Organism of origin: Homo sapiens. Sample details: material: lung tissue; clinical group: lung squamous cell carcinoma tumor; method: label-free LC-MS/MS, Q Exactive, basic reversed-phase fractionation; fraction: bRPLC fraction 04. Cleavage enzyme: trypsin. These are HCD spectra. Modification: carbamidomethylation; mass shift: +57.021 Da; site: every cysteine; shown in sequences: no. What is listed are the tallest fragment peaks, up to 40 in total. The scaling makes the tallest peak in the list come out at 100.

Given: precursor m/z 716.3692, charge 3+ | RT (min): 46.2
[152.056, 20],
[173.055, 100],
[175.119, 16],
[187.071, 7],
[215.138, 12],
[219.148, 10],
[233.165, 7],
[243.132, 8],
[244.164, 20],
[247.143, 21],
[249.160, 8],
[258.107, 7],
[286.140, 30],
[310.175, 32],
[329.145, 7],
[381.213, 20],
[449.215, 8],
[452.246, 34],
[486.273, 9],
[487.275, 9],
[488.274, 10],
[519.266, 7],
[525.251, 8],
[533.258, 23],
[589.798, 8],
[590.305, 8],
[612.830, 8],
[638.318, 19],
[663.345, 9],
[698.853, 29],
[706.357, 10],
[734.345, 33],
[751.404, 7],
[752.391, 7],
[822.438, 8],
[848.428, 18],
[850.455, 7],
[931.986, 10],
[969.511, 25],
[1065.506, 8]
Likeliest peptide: [Carbamyl]-ELYERPPHLFAIADAAYK (0.99)
PTMs: carbamylation on the N-terminus
Monoisotopic mass: 2146.0847 Da
Error: +0.5 ppm
Neutral mass: 2146.086 Da
Order not fixed by the main ion series: Y3-R5, P6-H8, A13-D14, Y17-K18
Ion assignments: 173.055: b1 | 187.071: internal AD | 258.107: internal ADA | 286.140: b2 | 310.175: y2 | 329.145: internal ADAA | 381.213: y3 | 449.215: internal YER | 452.246: y4 | 488.274: internal RPPH | 533.258: b8^2 | 589.798: b9^2 | 590.305: b9^2+i | 638.318: y6 | 663.345: b10^2 | 698.853: b11^2 | 734.345: b5 | 751.404: y7 | 822.438: y8 | 848.428: b14^2 | 969.511: y9 | 1065.506: b8